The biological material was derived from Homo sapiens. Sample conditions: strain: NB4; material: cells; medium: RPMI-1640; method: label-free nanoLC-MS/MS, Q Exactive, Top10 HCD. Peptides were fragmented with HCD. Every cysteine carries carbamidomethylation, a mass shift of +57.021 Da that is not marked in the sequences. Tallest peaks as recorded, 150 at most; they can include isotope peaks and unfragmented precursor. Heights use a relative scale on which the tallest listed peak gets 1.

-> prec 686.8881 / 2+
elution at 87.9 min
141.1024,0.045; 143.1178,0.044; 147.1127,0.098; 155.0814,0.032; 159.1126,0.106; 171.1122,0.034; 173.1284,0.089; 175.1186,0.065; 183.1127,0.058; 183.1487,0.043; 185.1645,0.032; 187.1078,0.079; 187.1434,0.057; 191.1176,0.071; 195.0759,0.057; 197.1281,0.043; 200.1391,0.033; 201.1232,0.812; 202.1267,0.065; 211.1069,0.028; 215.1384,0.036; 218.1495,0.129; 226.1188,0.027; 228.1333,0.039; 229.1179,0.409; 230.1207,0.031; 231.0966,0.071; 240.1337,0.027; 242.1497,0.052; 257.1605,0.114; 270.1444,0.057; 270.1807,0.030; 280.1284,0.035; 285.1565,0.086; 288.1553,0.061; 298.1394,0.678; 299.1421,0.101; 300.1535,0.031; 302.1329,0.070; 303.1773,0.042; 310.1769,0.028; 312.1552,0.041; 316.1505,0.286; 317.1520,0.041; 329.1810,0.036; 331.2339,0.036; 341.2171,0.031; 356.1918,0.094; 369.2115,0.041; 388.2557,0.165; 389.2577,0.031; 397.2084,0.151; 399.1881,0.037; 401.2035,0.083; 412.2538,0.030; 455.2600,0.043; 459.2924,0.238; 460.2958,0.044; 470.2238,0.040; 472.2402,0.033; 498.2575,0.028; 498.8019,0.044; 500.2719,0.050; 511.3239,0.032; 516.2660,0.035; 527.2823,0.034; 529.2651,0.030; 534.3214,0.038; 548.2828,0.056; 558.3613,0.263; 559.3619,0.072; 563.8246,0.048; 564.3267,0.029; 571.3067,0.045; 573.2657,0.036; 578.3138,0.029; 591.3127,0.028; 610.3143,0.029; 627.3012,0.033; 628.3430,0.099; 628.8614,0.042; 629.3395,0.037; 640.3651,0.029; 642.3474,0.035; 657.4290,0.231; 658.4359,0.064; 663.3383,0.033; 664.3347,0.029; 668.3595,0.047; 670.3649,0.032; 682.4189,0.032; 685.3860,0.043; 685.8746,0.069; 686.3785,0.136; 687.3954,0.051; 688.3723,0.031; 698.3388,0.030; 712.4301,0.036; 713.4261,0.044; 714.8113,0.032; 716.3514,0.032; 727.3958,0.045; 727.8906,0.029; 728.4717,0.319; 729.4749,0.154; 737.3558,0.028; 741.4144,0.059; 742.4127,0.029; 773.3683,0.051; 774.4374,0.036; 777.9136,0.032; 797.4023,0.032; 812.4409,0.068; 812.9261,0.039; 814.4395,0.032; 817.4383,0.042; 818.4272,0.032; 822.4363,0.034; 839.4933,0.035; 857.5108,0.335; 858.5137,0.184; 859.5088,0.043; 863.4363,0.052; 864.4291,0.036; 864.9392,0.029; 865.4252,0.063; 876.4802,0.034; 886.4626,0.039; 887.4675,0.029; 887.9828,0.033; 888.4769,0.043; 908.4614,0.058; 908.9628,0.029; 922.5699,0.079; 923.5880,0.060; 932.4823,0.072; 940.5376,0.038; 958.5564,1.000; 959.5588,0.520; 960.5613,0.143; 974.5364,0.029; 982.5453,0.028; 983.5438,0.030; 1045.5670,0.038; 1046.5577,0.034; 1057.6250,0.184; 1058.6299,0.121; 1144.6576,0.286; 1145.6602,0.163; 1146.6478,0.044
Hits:
1. DLSVTEAVVAGIAK (confidence 99%)
Modifications: none | Elemental formula: C60H105N15O21 | Calculated monoisotopic mass: 1371.7609 Da | Mass error: +0.5 ppm | Bond coverage: 12 of 13 | From protein: Trifunctional purine biosynthetic protein adenosine-3 (GART, P22102) | Protein positions: 544-557 | Neutral mass: 1371.762 Da | Order not fixed by the main ion series: D1-L2
Fragment matches: 143.1178 is int(AV-CO) | 147.1127 is y1 | 159.1126 is int(SV-CO) | 171.1122 is int(AV) | 187.1078 is int(SV) | 200.1391 is y2-H2O | 201.1232 is a2 | 202.1267 is a2 isotope | 211.1069 is b2-H2O | 218.1495 is y2 | 228.1333 is int(VAG) | 229.1179 is b2 | 230.1207 is b2 isotope | 231.0966 is int(TE) | 242.1497 is int(AGI) | 270.1807 is int(AVV) | 288.1553 is a3 | 298.1394 is b3-H2O | 299.1421 is b3-H2O isotope | 300.1535 is int(EAV) | 302.1329 is int(TEA) | 316.1505 is b3 | 317.1520 is b3 isotope | 331.2339 is y3 | 341.2171 is int(AVVA) | 388.2557 is y4 | 389.2577 is y4 isotope | 397.2084 is b4-H2O | 401.2035 is int(VTEA) | 459.2924 is y5 | 460.2958 is y5 isotope | 498.2575 is b5-H2O | 516.2660 is b5 | 558.3613 is y6 | 559.3619 is y6 isotope | 563.8246 is y12-H2O 2+ | 564.3267 is y12-H2O 2+ isotope | 627.3012 is b6-H2O | 657.4290 is y7 | 658.4359 is y7 isotope | 698.3388 is b7-H2O | 716.3514 is b7 | 728.4717 is y8 | 729.4749 is y8 isotope | 797.4023 is b8-H2O | 839.4933 is y9-H2O | 857.5108 is y9 | 858.5137 is y9 isotope | 940.5376 is y10-H2O | 958.5564 is y10 | 959.5588 is y10 isotope | 960.5613 is y10 2nd isotope | 1057.6250 is y11 | 1058.6299 is y11 isotope | 1144.6576 is y12 | 1145.6602 is y12 isotope